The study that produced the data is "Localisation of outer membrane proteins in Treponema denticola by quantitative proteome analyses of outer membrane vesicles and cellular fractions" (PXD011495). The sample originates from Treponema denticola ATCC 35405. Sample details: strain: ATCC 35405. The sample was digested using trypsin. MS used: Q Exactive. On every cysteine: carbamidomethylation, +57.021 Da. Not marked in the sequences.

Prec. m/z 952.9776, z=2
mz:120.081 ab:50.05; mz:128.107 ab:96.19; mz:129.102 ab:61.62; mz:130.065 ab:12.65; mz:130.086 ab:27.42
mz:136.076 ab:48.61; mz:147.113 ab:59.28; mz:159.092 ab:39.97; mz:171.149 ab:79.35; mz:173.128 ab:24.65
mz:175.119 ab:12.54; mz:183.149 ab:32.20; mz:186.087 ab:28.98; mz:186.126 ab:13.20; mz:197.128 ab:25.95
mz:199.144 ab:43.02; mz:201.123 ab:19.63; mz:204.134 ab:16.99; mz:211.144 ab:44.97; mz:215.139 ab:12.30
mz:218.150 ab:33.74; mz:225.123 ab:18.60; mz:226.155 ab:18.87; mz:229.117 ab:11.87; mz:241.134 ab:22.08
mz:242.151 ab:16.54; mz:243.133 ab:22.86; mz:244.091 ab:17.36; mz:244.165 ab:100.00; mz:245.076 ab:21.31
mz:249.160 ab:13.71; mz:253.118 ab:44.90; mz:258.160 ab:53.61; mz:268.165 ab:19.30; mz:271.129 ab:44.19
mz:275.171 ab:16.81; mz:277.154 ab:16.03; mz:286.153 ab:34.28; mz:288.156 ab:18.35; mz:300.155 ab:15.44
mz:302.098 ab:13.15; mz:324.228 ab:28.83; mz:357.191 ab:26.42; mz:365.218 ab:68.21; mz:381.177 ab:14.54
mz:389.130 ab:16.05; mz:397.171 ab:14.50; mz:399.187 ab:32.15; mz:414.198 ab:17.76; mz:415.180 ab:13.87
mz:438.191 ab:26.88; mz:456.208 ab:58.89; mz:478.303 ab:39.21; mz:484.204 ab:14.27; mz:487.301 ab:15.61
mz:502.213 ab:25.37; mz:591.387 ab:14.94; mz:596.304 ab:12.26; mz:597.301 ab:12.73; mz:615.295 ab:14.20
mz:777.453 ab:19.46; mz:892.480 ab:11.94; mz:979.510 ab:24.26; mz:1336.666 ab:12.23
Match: (ac)-IDQGLDELSDGEIIFAK, probability 0.85; else something unlisted, probability 0.15
Mods: acetylation on the N-terminus
Taxon: Treponema denticola
Residues whose order the peaks leave open: I1-D2, D6-L8, G11-E12
Matched peaks: {"a1": 128.11, "y3": 365.22, "y1-18": 129.10, "y1": 147.11, "b4": 456.21, "imm(F)": 120.08, "b2-18": 253.12, "b2": 271.13, "y4": 478.30, "y2": 218.15, "b3": 399.19, "y1-17": 130.09, "y9": 979.51, "a2": 243.13, "y2-17": 201.12, "y7": 777.45, "int DQGL": 414.20, "int SDGE": 389.13, "int GEI": 300.16, "y5": 591.39, "b3-18": 381.18, "int GLDE": 415.18, "int DGE": 302.10, "y12": 1336.67, "y8": 892.48}